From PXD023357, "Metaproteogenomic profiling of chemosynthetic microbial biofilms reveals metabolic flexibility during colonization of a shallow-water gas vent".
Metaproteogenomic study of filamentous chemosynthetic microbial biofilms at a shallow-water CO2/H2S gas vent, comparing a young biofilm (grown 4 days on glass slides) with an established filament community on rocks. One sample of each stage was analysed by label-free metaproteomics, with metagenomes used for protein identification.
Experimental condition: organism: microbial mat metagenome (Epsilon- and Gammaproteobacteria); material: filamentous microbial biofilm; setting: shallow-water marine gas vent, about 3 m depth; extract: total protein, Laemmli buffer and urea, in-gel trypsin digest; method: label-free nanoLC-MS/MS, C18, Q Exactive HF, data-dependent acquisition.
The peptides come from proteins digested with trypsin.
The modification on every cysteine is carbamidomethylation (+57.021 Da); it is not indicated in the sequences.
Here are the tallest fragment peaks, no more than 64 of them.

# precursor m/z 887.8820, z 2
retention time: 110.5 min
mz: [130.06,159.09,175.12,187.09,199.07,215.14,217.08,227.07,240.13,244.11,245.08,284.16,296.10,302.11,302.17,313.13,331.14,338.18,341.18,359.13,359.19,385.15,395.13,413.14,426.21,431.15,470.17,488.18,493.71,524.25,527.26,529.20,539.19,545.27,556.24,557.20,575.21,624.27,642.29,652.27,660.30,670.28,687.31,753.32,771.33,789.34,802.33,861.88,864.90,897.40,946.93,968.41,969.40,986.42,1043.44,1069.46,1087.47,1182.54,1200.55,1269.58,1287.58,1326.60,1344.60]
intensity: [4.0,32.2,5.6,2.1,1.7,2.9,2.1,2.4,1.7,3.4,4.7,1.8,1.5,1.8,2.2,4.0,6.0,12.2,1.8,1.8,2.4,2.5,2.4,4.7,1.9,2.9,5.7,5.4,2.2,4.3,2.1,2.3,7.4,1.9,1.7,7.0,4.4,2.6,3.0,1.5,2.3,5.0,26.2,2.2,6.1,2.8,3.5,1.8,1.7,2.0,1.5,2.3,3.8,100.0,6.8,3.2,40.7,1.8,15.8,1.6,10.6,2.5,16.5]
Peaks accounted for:
- y1 +R, 175.12
- y2 +Y, 338.18
- y4 +GE, 524.25
- y5 +Y, 687.31
- y6 +D, 802.33
- y8 +PS, 986.42
- y8++, 493.71
- y9 +T, 1087.47
- y10 +L, 1200.55
- y11 +S, 1287.58
- y12 +G, 1344.60
- b2 +ED, 245.08
- b3 +W, 431.15
- b4 +G, 488.18
- b5 +S, 575.21
- b7 +LT, 789.34
- y8-H2O, 968.41
- y9-H2O, 1069.46
- y10-H2O, 1182.54
- y11-H2O, 1269.58
- y12-H2O, 1326.60
- b2-H2O, 227.07
- b3-H2O, 413.14
- b4-H2O, 470.17
- b5-H2O, 557.20
- b6-H2O, 670.28
- b7-H2O, 771.33
- a2, 217.08
- internal LT, 215.14
- internal WG, 244.11
- internal SLT-H2O, 284.16
- internal DW, 302.11
- internal SLT, 302.17
- internal WGS-H2O, 313.13
- internal WGS, 331.14
- internal DWG, 359.13
- internal GSLT, 359.19
- immonium W, 159.09
Peptide: EDWGSLTPSDYGEYR
P(correct): 0.99
Calculated mass: 1773.7482 Da | Intensity explained: 85% | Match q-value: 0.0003 | Residues the ladder does not order: E1-D2, P8-S9, G12-E13